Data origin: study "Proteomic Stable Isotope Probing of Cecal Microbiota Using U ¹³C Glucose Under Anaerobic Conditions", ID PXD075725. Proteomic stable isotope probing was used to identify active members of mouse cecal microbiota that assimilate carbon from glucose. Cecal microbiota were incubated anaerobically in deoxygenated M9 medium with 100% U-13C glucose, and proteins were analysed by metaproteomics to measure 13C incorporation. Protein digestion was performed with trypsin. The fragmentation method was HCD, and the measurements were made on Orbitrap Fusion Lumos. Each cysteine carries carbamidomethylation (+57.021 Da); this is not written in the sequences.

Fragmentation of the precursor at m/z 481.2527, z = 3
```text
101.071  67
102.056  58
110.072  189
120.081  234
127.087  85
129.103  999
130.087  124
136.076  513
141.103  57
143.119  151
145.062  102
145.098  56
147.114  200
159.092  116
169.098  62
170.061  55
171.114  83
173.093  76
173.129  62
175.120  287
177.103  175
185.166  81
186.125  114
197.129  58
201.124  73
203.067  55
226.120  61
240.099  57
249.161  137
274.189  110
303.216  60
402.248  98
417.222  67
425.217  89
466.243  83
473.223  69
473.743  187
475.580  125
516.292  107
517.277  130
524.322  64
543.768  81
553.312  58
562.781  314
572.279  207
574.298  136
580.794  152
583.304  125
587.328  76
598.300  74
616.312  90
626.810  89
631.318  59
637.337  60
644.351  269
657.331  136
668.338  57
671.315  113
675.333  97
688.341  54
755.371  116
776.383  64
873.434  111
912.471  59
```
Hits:
  KGIGPAYSDKYSR	0.99
Mods: none | Calculated mass: 1440.7361 Da | Precursor mass error: +0.1 ppm | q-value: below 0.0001 | Order not fixed by the main ion series: P5-A6, Y11-S12
Peak identities:
175.120: y1 +R
425.217: y3 +YS
553.312: y4 +K
668.338: y5 +D
755.371: y6 +S
543.768: y9 2+ +PAY
572.279: y10 2+ +G
657.331: y12 2+ +GI
186.125: b2 +KG
524.322: b6
169.098: b2-NH3
141.103: b3-H2O 2+
475.580: precursor-NH3 3+
226.120: internal-GPA
136.076: imm(Y)